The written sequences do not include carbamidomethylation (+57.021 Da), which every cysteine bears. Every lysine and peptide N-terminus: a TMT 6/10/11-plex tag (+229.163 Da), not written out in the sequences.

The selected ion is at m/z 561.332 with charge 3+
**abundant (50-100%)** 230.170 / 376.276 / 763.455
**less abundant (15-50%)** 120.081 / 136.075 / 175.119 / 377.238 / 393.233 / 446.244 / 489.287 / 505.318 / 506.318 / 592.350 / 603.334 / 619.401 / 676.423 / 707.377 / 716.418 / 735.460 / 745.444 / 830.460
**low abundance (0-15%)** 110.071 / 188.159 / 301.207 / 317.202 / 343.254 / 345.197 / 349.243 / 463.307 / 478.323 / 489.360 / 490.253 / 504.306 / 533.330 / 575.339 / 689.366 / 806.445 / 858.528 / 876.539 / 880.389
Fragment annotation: 376.276 = y1; 505.318 = y2; 592.350 = y3; 707.377 = y4; 806.445 = y5; 393.233 = b1; 506.318 = b2; 619.401 = b3; 676.423 = b4; 763.455 = b5; 876.539 = b6; 689.366 = y4-H2O; 745.444 = b5-H2O; 858.528 = b6-H2O; 478.323 = a2; 735.460 = a5; 136.075 = immonium Y; 230.170 = tag ion
Leading candidate: YILGSIVDSEK
Posterior probability: 99%
Next best: none in contention
Modifications: only the fixed ones
Formula: C71[13C]8H130N14[15N]2O23
Monoisotopic mass: 1680.9704 Da
Intensity explained: 65%
Observed mass: 1680.974 Da
Order not shown by the fragments: none

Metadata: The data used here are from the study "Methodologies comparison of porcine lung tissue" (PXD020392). The sample under study is from Sus scrofa domesticus. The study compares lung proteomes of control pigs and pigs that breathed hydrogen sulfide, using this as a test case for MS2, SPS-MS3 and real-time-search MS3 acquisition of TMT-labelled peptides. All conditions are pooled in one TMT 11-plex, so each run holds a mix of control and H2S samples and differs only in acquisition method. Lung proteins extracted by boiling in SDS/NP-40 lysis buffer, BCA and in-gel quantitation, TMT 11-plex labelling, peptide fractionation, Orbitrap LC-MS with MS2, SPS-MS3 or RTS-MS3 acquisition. Experimental condition: material: lung tissue; tmt mix: control and hydrogen sulfide inhalation lung samples; fraction: fraction 4. Digested with trypsin. Instrument and fragmentation method: Orbitrap Fusion Lumos, HCD.